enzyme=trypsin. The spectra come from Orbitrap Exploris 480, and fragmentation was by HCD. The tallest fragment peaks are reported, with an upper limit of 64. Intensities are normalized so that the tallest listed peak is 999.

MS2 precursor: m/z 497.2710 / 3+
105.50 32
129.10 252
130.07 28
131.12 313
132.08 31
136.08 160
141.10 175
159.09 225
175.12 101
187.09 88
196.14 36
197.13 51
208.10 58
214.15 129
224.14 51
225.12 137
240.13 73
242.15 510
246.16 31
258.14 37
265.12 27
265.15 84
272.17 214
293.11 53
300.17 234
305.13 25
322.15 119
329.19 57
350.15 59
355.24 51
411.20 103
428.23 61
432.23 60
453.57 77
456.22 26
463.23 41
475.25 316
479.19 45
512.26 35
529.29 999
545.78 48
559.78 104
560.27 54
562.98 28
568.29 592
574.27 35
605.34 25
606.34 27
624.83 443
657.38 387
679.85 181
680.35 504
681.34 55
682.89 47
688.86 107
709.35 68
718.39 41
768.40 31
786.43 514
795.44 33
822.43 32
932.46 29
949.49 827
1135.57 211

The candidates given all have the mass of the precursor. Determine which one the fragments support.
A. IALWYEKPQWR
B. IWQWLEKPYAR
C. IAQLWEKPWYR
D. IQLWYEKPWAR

Select D (IQLWYEKPWAR). Matched b and y ions: 2 for A, 5 for B, 2 for C and 16 for D.

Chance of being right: 0.99
Fragment ions: [(175.12, "y1 +R"), (246.16, "y2 +A"), (432.23, "y3 +W"), (529.29, "y4 +P"), (265.15, "y4++"), (657.38, "y5 +K"), (329.19, "y5++"), (786.43, "y6 +E"), (949.49, "y7 +Y"), (475.25, "y7++"), (1135.57, "y8 +W"), (568.29, "y8++"), (624.83, "y9++ +L"), (688.86, "y10++ +Q"), (242.15, "b2 +IQ"), (355.24, "b3 +L"), (512.26, "y4-NH3"), (932.46, "y7-NH3"), (559.78, "y8-NH3++"), (679.85, "y10-H2O++"), (680.35, "y10-NH3++"), (224.14, "b2-H2O"), (225.12, "b2-NH3"), (214.15, "a2"), (240.13, "int(EK-H2O)"), (258.14, "int(EK)"), (265.12, "int(YE-CO)"), (272.17, "int(LW-CO)"), (293.11, "int(YE)"), (300.17, "int(LW)"), (322.15, "int(WY-CO)"), (350.15, "int(WY)"), (428.23, "int(QLW)"), (463.23, "int(LWY)"), (479.19, "int(WYE)"), (136.08, "imm. Y"), (159.09, "imm. W")]